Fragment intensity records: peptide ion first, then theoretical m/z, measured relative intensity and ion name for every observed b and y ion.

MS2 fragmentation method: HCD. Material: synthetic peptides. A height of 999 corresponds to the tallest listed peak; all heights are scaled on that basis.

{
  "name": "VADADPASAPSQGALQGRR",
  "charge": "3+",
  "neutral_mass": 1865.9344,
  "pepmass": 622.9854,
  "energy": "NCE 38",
  "data": [[171.113,92,"b2"],[175.119,58,"y1"],[286.140,111,"b3"],[357.177,11,"b4"],[388.242,2,"y3"],[443.254,6,"y8^2+"],[472.204,20,"b5"],[486.770,7,"y9^2+"],[516.300,3,"y4"],[535.297,126,"y10^2+"],[570.815,51,"y11^2+"],[614.331,109,"y12^2+"],[629.384,2,"y5"],[649.850,96,"y13^2+"],[698.376,999,"y14^2+"],[755.890,27,"y15^2+"],[757.443,10,"y7"],[791.408,37,"y16^2+"],[848.922,44,"y17^2+"],[884.440,24,"y18^2+"],[972.533,7,"y9"],[1069.586,36,"y10"],[1140.623,4,"y11"],[1227.655,8,"y12"]]
}

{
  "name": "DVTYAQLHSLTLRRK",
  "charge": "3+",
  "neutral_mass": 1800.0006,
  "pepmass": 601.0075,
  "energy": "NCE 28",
  "data": [[147.113,54,"y1"],[215.103,220,"b2"],[316.150,100,"b3"],[437.285,23,"y7^2+"],[479.214,8,"b4"],[505.815,61,"y8^2+"],[550.251,9,"b5"],[562.357,86,"y9^2+"],[626.386,193,"y10^2+"],[661.904,521,"y11^2+"],[743.436,467,"y12^2+"],[791.393,8,"b7"],[793.960,999,"y13^2+"]]
}

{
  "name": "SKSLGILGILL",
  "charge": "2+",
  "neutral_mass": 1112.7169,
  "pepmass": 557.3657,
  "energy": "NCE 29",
  "data": [[132.102,387,"y1"],[216.134,79,"b2"],[245.186,826,"y2"],[303.166,18,"b3"],[378.734,83,"b8^2+"],[416.250,45,"b4"],[435.276,139,"b9^2+"],[473.272,33,"b5"],[491.818,25,"b10^2+"],[528.376,51,"y5"],[586.356,164,"b6"],[699.440,143,"b7"],[756.461,492,"b8"],[869.545,999,"b9"],[982.630,283,"b10"]]
}

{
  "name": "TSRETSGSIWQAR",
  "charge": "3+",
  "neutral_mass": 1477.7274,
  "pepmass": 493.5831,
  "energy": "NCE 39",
  "data": [[175.119,721,"y1"],[246.156,121,"y2"],[374.215,370,"y3"],[474.231,62,"b4"],[560.294,999,"y4"],[673.378,112,"y5"],[719.332,135,"b7"],[760.410,63,"y6"],[806.364,283,"b8"],[919.448,91,"b9"]]
}

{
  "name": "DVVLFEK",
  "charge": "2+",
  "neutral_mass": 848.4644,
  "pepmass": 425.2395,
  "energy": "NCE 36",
  "data": [[147.113,739,"y1"],[215.103,704,"b2"],[276.155,725,"y2"],[314.171,65,"b3"],[423.224,999,"y3"],[536.308,528,"y4"],[635.376,396,"y5"]]
}

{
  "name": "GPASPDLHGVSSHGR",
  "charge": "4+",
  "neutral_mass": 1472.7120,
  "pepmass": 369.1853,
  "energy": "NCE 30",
  "data": [[155.081,360,"b2"],[175.119,110,"y1"],[185.103,56,"y3^2+"],[226.119,80,"b3"],[228.619,31,"y4^2+"],[232.140,172,"y2"],[272.135,119,"y5^2+"],[279.476,262,"y8^3+"],[313.151,34,"b4"],[317.170,339,"y9^3+"],[321.670,30,"y6^2+"],[350.180,233,"y7^2+"],[355.513,39,"y10^3+"],[369.199,570,"y3"],[387.863,999,"y11^3+"],[388.190,669,"b8^2+"],[410.203,37,"b5"],[416.701,23,"b9^2+"],[416.874,185,"y12^3+"],[418.710,604,"y8^2+"],[456.231,124,"y4"],[475.252,262,"y9^2+"],[532.765,343,"y10^2+"],[543.263,418,"y5"],[581.292,756,"y11^2+"],[624.808,80,"y12^2+"],[642.332,74,"y6"],[699.353,434,"y7"],[836.412,79,"y8"]]
}

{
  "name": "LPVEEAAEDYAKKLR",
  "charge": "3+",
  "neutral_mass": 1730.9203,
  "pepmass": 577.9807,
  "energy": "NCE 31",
  "data": [[175.119,88,"y1"],[211.144,273,"b2"],[272.700,29,"y4^2+"],[288.203,50,"y2"],[308.219,35,"y5^2+"],[310.213,66,"b3"],[389.750,259,"y6^2+"],[416.298,130,"y3"],[439.255,54,"b4"],[447.264,173,"y7^2+"],[511.785,56,"y8^2+"],[544.393,116,"y4"],[547.304,164,"y9^2+"],[568.298,35,"b5"],[582.822,339,"y10^2+"],[615.430,103,"y5"],[639.335,34,"b6"],[647.344,370,"y11^2+"],[710.372,20,"b7"],[711.865,999,"y12^2+"],[722.870,7,"b13^2+"],[761.399,698,"y13^2+"],[778.493,69,"y6"],[809.925,331,"y14^2+"],[839.415,9,"b8"],[893.520,72,"y7"],[954.441,40,"b9"],[1022.563,64,"y8"],[1093.600,44,"y9"],[1164.637,28,"y10"],[1293.680,22,"y11"],[1422.722,11,"y12"]]
}

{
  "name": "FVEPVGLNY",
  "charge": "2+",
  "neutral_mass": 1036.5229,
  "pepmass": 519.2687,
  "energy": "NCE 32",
  "data": [[182.081,999,"y1"],[247.144,293,"b2"],[296.124,244,"y2"],[376.187,146,"b3"],[473.239,67,"b4"],[572.308,49,"b5"],[629.329,333,"b6"],[662.351,116,"y6"],[742.413,179,"b7"],[856.456,298,"b8"]]
}

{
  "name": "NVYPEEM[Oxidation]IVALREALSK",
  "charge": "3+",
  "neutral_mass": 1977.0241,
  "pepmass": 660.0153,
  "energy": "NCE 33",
  "data": [[147.113,128,"y1"],[214.119,697,"b2"],[234.145,221,"y2"],[347.229,63,"y3"],[377.182,246,"b3"],[418.266,42,"y4"],[444.269,10,"y8^2+"],[547.309,20,"y5"],[623.863,40,"y11^2+"],[688.384,129,"y12^2+"],[703.410,73,"y6"],[752.906,108,"y13^2+"],[801.432,999,"y14^2+"],[816.494,72,"y7"],[879.355,115,"b7"],[882.964,509,"y15^2+"],[887.531,196,"y8"],[986.599,194,"y9"],[992.439,51,"b8"],[1099.683,76,"y10"],[1246.719,22,"y11"],[1375.761,19,"y12"]]
}

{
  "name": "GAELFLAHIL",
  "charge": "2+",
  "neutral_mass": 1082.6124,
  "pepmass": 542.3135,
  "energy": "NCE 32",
  "data": [[129.066,855,"b2"],[132.102,60,"y1"],[245.186,88,"y2"],[258.108,999,"b3"],[283.687,8,"y5^2+"],[357.221,34,"y6^2+"],[371.193,167,"b4"],[382.245,591,"y3"],[453.282,485,"y4"],[518.261,58,"b5"],[566.366,431,"y5"],[631.345,15,"b6"],[702.382,17,"b7"],[713.434,729,"y6"],[826.519,245,"y7"],[839.441,51,"b8"],[952.525,17,"b9"],[955.561,62,"y8"]]
}

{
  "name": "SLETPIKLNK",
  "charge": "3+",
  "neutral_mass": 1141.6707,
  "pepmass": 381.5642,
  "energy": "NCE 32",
  "data": [[147.113,177,"y1"],[201.123,195,"b2"],[251.671,5,"y4^2+"],[261.156,261,"y2"],[308.213,23,"y5^2+"],[330.166,16,"b3"],[356.739,999,"y6^2+"],[374.240,376,"y3"],[407.263,165,"y7^2+"],[431.214,13,"b4"],[471.785,19,"y8^2+"],[502.335,519,"y4"],[528.327,6,"y9^2+"],[615.419,258,"y5"],[712.472,622,"y6"],[813.519,59,"y7"],[942.562,9,"y8"]]
}

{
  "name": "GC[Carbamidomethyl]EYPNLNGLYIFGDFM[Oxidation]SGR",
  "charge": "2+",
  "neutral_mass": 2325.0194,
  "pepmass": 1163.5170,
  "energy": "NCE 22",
  "data": [[319.172,84,"y3"],[347.102,123,"b3"],[510.165,190,"b4"],[613.276,68,"y5"],[785.325,278,"y7"],[834.345,98,"b7"],[908.938,999,"y16^2+"],[932.393,489,"y8"],[948.388,92,"b8"],[990.470,286,"y17^2+"],[1045.477,327,"y9"],[1118.494,100,"b10"],[1208.541,205,"y10"],[1281.557,83,"b11"],[1378.646,242,"y12"],[1394.641,117,"b12"],[1492.689,213,"y13"],[1541.709,84,"b13"],[1816.869,273,"y16"]]
}